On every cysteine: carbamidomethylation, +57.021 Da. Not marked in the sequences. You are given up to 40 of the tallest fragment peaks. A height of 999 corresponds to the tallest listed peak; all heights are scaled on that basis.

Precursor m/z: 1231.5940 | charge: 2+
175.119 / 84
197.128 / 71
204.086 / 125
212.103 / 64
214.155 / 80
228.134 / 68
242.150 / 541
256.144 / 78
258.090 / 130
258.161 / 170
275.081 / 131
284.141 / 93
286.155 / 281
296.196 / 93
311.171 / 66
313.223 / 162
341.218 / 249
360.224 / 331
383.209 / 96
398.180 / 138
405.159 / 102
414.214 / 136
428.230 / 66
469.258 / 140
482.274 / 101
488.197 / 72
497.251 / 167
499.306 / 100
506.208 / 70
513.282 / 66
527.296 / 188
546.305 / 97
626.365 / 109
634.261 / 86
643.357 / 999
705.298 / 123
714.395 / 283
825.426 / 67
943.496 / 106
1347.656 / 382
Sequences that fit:
- AGIVWVNCSQPCFTQAPWGGVK | 90%
Modifications: only the fixed ones
Cleavages seen: 10 of 21
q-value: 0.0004
Stretches of unproven order: A1-I3, N7-Q10, P11-F13, T14-Q15, G19-K22
Fragment ions:
mz,ion
360.224,y4
546.305,y5
643.357,y6
714.395,y7
943.496,y9
1347.656,y12
242.150,b3
341.218,b4
527.296,b5
626.365,b6
825.426,y8-NH3
214.155,a3
313.223,a4
499.306,a5
256.144,int(PW-CO)
258.090,int(PC)
258.161,int(VW-CO)
275.081,int(NC)
284.141,int(PW)
286.155,int(VW)
398.180,int(PWGG)
405.159,int(PCF)
497.251,int(PWGGV)
506.208,int(PCFT)
634.261,int(PCFTQ)
705.298,int(PCFTQA)

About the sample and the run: Digestion enzyme: trypsin. Precursor fragmentation: HCD.